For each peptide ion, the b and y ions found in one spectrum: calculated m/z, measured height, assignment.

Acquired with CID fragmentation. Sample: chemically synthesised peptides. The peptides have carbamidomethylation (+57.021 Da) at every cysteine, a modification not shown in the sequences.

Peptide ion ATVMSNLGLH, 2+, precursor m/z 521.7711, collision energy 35
156.077,2 [y1]
173.092,8 [b2]
269.161,3 [y2]
272.160,12 [b3]
326.182,25 [y3]
386.195,3 [y7++]
403.201,19 [b4]
435.729,88 [y8++]
439.266,13 [y4]
486.253,13 [y9++]
490.233,10 [b5]
553.309,19 [y5]
604.276,6 [b6]
640.341,93 [y6]
717.360,12 [b7]
771.382,100 [y7]
774.381,3 [b8]
870.450,50 [y8]
887.466,3 [b9]

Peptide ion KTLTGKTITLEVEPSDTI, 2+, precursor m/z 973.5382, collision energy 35
444.282,1 [b4]
501.303,1 [b5]
532.261,64 [y5]
629.398,7 [b6]
643.390,4 [b12++]
661.304,11 [y6]
707.911,6 [b13++]
730.446,3 [b7]
756.438,3 [b14++]
760.372,4 [y7]
799.954,2 [b15++]
843.530,18 [b8]
857.467,41 [b16++]
858.967,3 [y16++]
889.415,12 [y8]
907.991,18 [b17++]
909.491,7 [y17++]
944.578,9 [b9]
1002.499,3 [y9]
1057.662,32 [b10]
1103.547,7 [y10]
1186.704,21 [b11]
1216.631,1 [y11]
1285.773,44 [b12]
1317.678,2 [y12]
1414.815,100 [b13]
1502.795,3 [y14]
1603.843,2 [y15]
1716.927,1 [y16]

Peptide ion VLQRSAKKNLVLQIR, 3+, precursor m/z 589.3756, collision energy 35
175.119,9 [y1]
213.160,4 [b2]
249.163,1 [b4++]
265.176,1 [y4++]
288.203,7 [y2]
292.679,2 [b5++]
314.711,3 [y5++]
328.198,5 [b6++]
341.218,4 [b3]
371.253,8 [y6++]
392.245,2 [b7++]
416.262,16 [y3]
428.274,3 [y7++]
456.293,49 [b8++]
492.322,37 [y8++]
497.319,11 [b4]
513.314,39 [b9++]
529.346,90 [y4]
556.369,25 [y9++]
569.856,84 [b10++]
619.391,71 [b11++]
628.414,88 [y5]
635.404,4 [y11++]
655.389,17 [b6]
675.933,20 [b12++]
713.454,12 [y12++]
739.962,11 [b13++]
741.498,61 [y6]
777.484,31 [y13++]
783.484,92 [b7]
796.504,22 [b14++]
834.026,5 [y14++]
855.541,100 [y7]
911.578,9 [b8]
983.636,6 [y8]
1025.621,2 [b9]

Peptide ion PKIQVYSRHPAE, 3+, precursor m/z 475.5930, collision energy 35
148.060,6 [y1]
219.098,6 [y2]
226.155,9 [b2]
227.108,2 [y4++]
316.150,36 [y3]
339.239,6 [b3]
348.675,1 [y6++]
365.218,1 [b6++]
408.734,4 [b7++]
430.206,9 [y7++]
453.209,6 [y4]
467.298,19 [b4]
486.785,5 [b8++]
543.770,7 [y9++]
555.314,100 [b9++]
566.366,5 [b5]
600.312,62 [y10++]
603.841,8 [b10++]
609.310,4 [y5]
639.359,86 [b11++]
664.359,45 [y11++]
696.342,12 [y6]
859.406,7 [y7]
958.474,5 [y8]
972.562,2 [b8]

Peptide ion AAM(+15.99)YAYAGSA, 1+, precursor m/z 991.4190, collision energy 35
453.180,2 [b4]
468.209,3 [y5]
524.217,16 [b5]
539.246,3 [y6]
687.281,48 [b6]
702.309,3 [y7]
758.318,82 [b7]
815.339,48 [b8]
849.345,5 [y8]
902.371,100 [b9]

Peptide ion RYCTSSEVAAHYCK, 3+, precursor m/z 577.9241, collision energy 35
235.607,2 [y3++]
240.605,2 [b3++]
291.129,1 [b4++]
304.136,23 [y4++]
307.143,15 [y2]
320.172,2 [b2]
334.645,3 [b5++]
339.655,16 [y5++]
375.174,29 [y6++]
378.161,1 [b6++]
424.708,54 [y7++]
442.682,12 [b7++]
470.207,41 [y3]
480.202,13 [b3]
489.229,5 [y8++]
492.216,24 [b8++]
527.735,21 [b9++]
532.745,6 [y9++]
563.253,17 [b10++]
581.250,3 [b4]
607.266,45 [y4]
626.785,1 [y11++]
631.783,31 [b11++]
668.282,24 [b5]
678.303,65 [y5]
706.800,1 [y12++]
713.314,22 [b12++]
749.340,96 [y6]
755.314,19 [b6]
788.332,5 [y13++]
793.330,51 [b13++]
848.408,27 [y7]
884.357,100 [b7]
977.451,6 [y8]
983.425,24 [b8]
1054.462,10 [b9]
1064.483,3 [y9]
1125.499,16 [b10]

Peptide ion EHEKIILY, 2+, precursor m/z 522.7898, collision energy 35
182.081,64 [y1]
267.109,18 [b2]
295.165,100 [y2]
319.169,3 [b5++]
375.711,5 [b6++]
396.151,9 [b3]
408.249,8 [y3]
432.253,88 [b7++]
458.269,28 [y7++]
637.330,12 [b5]
649.428,26 [y5]
750.414,42 [b6]
778.471,54 [y6]
863.499,42 [b7]

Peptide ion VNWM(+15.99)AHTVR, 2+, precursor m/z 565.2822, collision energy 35
175.119,2 [y1]
214.119,4 [b2]
274.187,6 [y2]
365.687,1 [y6++]
375.235,12 [y3]
400.198,6 [b3]
428.692,10 [b7++]
458.727,43 [y7++]
478.226,4 [b8++]
512.294,18 [y4]
515.748,33 [y8++]
547.233,100 [b4]
583.331,16 [y5]
618.270,2 [b5]
730.366,14 [y6]
755.329,10 [b6]
856.377,4 [b7]
916.446,16 [y7]
955.445,8 [b8]
1030.489,2 [y8]

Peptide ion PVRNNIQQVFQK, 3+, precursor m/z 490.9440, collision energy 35
147.113,10 [y1]
197.128,8 [b2]
211.624,7 [y3++]
234.140,8 [b4++]
261.158,5 [y4++]
275.171,7 [y2]
291.161,33 [b5++]
325.187,22 [y5++]
347.703,75 [b6++]
353.230,7 [b3]
389.216,23 [y6++]
411.733,93 [b7++]
422.240,38 [y3]
445.758,17 [y7++]
467.272,32 [b4]
475.762,67 [b8++]
502.780,3 [y8++]
521.308,42 [y4]
525.296,27 [b9++]
559.801,3 [y9++]
581.315,67 [b5]
598.830,12 [b10++]
637.852,60 [y10++]
649.367,83 [y5]
662.860,42 [b11++]
687.386,32 [y11++]
694.399,35 [b6]
777.425,100 [y6]
822.458,8 [b7]
890.509,2 [y7]

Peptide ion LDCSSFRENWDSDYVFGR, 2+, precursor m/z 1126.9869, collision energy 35
478.277,2 [y4]
641.341,56 [y5]
756.367,3 [y6]
772.350,1 [y12++]
806.820,2 [b13++]
843.400,52 [y7]
845.884,2 [y13++]
866.383,4 [b7]
888.352,3 [b14++]
889.400,3 [y14++]
932.916,3 [y15++]
958.427,6 [y8]
995.425,5 [b8]
1011.420,3 [b16++]
1012.931,100 [y16++]
1039.931,3 [b17++]
1070.445,11 [y17++]
1109.468,29 [b9]
1144.506,5 [y9]
1258.549,7 [y10]
1295.547,3 [b10]
1387.591,4 [y11]
1410.574,58 [b11]
1497.606,2 [b12]
1612.633,45 [b13]
1775.697,1 [b14]
1874.765,3 [b15]